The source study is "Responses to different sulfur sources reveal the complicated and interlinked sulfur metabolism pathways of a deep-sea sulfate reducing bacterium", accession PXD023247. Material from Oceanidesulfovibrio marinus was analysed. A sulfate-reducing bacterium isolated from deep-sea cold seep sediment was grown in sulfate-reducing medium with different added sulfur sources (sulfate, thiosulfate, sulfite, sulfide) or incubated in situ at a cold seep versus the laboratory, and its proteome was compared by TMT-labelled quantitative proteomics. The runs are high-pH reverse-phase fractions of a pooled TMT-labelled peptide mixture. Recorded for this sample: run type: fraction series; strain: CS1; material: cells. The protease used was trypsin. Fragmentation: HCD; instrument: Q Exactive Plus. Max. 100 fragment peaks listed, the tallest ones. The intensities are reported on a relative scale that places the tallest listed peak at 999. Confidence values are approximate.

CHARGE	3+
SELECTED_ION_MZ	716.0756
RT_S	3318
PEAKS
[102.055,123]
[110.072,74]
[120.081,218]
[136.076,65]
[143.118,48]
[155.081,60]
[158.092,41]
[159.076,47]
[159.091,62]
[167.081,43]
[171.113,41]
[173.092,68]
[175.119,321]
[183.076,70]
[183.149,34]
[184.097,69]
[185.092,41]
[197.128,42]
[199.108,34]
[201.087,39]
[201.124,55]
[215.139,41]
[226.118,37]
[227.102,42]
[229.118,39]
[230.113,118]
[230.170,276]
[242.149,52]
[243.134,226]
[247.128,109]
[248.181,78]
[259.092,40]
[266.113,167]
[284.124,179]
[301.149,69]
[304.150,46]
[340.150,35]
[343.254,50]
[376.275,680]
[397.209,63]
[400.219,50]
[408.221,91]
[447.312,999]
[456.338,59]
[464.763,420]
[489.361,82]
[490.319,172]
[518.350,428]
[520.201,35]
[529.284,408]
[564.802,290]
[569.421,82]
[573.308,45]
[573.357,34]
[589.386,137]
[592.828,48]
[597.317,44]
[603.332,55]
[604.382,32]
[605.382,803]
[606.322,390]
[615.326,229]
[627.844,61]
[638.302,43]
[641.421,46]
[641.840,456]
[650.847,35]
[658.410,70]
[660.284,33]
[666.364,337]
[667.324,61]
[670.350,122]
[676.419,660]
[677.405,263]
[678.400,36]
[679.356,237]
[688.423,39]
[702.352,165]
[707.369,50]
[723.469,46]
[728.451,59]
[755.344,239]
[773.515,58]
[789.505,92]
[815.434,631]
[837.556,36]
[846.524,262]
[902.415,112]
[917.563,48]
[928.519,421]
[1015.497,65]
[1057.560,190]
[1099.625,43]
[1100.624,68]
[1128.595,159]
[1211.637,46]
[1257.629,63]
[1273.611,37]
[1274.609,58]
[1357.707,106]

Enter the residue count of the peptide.
A total of 17 residues.

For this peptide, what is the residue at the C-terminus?
That is lysine (K).

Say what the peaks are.
102.055 [imm. E], 143.118 [int(GI-CO)], 155.081 [int(AT-H2O)], 159.076 [int(AS)], 171.113 [int(GI)], 173.092 [int(AT)], 183.076 [int(EA-H2O)], 201.087 [int(EA)], 215.139 [int(EI-CO)], 230.113 [int(TAG)], 230.170 [tag ion], 242.149 [int(AGI)], 243.134 [int(EI)], 301.149 [int(ATAG)], 343.254 [b1], 376.275 [y1], 447.312 [y2], 518.350 [y3], 573.308 [b3], 605.382 [y4], 658.410 [y5-H2O], 676.419 [y5], 702.352 [b4], 789.505 [y6], 815.434 [b5], 846.524 [y7], 917.563 [y8], 928.519 [b6], 1057.560 [b7], 1128.595 [b8], 1211.637 [b9-H2O], 1357.707 [b11]

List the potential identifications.
[+229.1629]-IN[+0.9840]DEIIEATAGIASAAK[+229.1629]
Reliability: near certain